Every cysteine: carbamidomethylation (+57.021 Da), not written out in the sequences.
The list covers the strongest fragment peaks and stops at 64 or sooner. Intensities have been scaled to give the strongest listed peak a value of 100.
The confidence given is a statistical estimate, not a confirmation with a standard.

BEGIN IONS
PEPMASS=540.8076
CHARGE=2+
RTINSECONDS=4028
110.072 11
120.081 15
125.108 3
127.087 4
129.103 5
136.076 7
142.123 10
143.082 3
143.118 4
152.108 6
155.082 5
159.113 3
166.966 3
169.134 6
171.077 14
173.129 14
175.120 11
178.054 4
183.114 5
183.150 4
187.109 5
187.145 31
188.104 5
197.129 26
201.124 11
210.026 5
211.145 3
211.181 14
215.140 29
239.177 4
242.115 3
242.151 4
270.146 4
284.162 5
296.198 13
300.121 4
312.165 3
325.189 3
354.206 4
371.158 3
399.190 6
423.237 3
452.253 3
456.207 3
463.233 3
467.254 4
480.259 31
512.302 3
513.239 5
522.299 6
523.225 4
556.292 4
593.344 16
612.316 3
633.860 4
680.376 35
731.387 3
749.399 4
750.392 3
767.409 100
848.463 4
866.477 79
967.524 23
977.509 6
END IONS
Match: LTVSSIGTFR [secure]
PTMs: none
Calculated monoisotopic mass: 1079.5975 Da
Precursor mass error: +2.9 ppm
Organism: Homo sapiens
Residues the ladder does not order: T8-F9
Identified fragments:
120.081	immonium F
159.113	int(VS-CO)
173.129	int(TV-CO)
175.120	y1
183.114	int(TV-H2O)
187.109	int(VS)
187.145	a2
197.129	b2-H2O
201.124	int(TV)
215.140	b2
296.198	b3-H2O
423.237	y3
463.233	y4-NH3
480.259	y4
593.344	y5
680.376	y6
749.399	y7-H2O
767.409	y7
848.463	y8-H2O
866.477	y8
967.524	y9

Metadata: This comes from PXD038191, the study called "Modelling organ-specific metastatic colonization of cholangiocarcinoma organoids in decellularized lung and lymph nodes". Sample species: Homo sapiens. Conditions of this sample: material: decellularized lung tissue. Digestion: trypsin. The instrument was Orbitrap Fusion Lumos, and the fragmentation method was HCD.